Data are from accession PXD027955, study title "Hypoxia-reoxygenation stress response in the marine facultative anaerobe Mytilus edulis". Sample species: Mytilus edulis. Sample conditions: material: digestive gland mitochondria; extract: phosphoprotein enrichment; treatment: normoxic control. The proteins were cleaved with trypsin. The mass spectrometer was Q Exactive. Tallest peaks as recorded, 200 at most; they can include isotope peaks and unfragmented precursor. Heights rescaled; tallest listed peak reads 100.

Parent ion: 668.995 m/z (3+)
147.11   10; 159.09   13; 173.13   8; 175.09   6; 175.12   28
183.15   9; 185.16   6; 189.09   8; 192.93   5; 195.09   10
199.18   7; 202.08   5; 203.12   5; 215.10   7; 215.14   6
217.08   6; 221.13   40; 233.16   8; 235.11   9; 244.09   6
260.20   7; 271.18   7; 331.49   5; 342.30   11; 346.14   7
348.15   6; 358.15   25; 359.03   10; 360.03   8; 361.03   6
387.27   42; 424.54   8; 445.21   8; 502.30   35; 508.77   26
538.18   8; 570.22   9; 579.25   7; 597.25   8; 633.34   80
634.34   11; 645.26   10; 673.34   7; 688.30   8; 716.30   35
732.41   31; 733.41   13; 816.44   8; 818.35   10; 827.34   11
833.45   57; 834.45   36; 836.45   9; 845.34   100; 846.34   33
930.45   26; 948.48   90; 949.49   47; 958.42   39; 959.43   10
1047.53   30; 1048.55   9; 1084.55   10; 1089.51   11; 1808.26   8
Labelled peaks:
b8+	845.34
y8+	948.48
y5+	633.34
y7+	833.45
y8+ isotope	949.49
y3+	387.27
b9+	958.42
b7+	716.30
y4+	502.30
b8+ isotope	846.34
y6+	732.41
y1+	175.12
b3+	358.15
y6+ isotope	733.41
y5+ isotope	634.34
b8-H2O+	827.34
b6+	645.26
b2+	195.09
b5-H2O+	570.22
internal DT-CO	189.09
internal VMDV	445.21
a7+	688.30
internal VD	215.10
y2-NH3+	271.18
internal VMD	346.14
internal DT	217.08
Peptide: GHYTEGAELVDTVMDVIR
P(correct): 99%
Modified residues: none
Elemental formula: C86H137N23O30S
Theoretical neutral mass: 2003.9622 Da
Intensity explained: 64%
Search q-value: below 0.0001
Source protein: Tubulin beta chain (MEDL_33542, A0A8S3SMY1)
Species: Mytilus edulis
Neutral mass: 2003.963 Da